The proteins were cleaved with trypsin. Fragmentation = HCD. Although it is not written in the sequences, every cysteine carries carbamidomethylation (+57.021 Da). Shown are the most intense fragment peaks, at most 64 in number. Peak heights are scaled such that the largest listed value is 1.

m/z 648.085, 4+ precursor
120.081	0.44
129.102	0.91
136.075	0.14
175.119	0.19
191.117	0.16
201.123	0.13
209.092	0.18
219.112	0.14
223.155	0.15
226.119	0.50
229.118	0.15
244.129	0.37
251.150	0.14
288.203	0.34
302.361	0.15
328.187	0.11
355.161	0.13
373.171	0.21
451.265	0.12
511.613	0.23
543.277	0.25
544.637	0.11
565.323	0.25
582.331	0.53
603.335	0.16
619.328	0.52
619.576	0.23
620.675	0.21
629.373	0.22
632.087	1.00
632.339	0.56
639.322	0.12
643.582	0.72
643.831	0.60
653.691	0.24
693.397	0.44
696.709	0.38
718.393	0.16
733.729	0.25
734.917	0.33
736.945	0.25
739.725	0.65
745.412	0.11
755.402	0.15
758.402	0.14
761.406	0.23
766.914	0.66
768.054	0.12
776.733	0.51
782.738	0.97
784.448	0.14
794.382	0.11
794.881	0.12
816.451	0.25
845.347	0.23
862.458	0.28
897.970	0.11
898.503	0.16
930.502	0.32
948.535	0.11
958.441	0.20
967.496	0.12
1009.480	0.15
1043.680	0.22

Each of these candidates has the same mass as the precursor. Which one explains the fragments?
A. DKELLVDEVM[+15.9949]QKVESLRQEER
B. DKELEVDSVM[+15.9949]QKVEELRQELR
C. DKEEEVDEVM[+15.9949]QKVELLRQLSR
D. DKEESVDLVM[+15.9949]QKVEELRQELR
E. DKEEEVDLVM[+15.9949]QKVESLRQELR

E, namely DKEEEVDLVM[+15.9949]QKVESLRQELR. Looking at matched b and y ions, we get 5 for A, 7 for B, 12 for C, 8 for D and 22 for E.

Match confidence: almost certain
Annotation: precursor-64^4 = 632.087, y19^3 = 782.738, precursor-18^4 = 643.582, y12^2 = 766.914, y18^3 = 739.725, precursor-17^4 = 643.831, precursor-64^4+i = 632.339, y14^3 = 582.331, y20^4 = 619.328, b2-18 = 226.119, y11^2 = 693.397, y17^3 = 696.709, b2 = 244.129, y2 = 288.203, y12-64^2 = 734.917, y15^2 = 930.502, y13^2 = 816.451, y9^2 = 565.323, y16^3 = 653.691, b7 = 845.347, y12^3 = 511.613, y20^4+i = 619.576, y10^2 = 629.373, y15^3 = 620.675, b3 = 373.171, b8 = 958.441, y1 = 175.119, y15-64^2 = 898.503, int EV = 229.118, y13-64^2 = 784.448, y12-17^2 = 758.402, b3-18 = 355.161, int SL = 201.123, y7^2 = 451.265, b19^3 = 768.054, y13^3 = 544.637, int VDL = 328.187